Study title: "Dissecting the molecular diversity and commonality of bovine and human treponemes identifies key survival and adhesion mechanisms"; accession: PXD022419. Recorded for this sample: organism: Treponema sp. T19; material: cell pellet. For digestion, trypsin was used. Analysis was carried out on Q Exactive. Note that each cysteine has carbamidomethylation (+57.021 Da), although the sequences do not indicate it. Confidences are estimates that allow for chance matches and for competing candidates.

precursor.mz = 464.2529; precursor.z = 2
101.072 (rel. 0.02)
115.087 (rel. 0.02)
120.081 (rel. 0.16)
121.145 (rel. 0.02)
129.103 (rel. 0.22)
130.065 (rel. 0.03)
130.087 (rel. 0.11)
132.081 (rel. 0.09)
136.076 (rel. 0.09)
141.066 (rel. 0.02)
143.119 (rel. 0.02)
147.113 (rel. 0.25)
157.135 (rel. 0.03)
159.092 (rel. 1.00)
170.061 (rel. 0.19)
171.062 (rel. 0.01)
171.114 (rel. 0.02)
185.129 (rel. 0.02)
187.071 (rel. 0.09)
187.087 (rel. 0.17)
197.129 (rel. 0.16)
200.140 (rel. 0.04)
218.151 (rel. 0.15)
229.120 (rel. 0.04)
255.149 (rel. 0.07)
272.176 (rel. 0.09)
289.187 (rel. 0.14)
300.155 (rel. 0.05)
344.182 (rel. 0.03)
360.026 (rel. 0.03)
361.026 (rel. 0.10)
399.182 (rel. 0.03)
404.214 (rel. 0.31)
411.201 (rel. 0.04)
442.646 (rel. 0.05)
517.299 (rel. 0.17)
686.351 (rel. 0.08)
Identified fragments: {"W immonium": 159.09, "y4": 404.21, "y1": 147.11, "y1-H2O": 129.10, "y5": 517.30, "a2": 197.13, "y2": 218.15, "y3": 289.19, "y1-NH3": 130.09, "DA internal": 187.07, "y6-NH3": 686.35, "IDA internal": 300.16, "ID internal": 229.12, "b3": 411.20, "y2-H2O": 200.14, "Q immonium": 101.07}
Ranking:
- (pyro)-QLWIDAAK (very strong, 99%)
Elemental formula: C44H66N10O12; Share of listed intensity explained: 69%; Bond coverage: 5 of 7; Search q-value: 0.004; From protein: CTP synthase (pyrG, A0AA87NRH1); Position in protein: 328-335; Measured neutral mass: 926.491 Da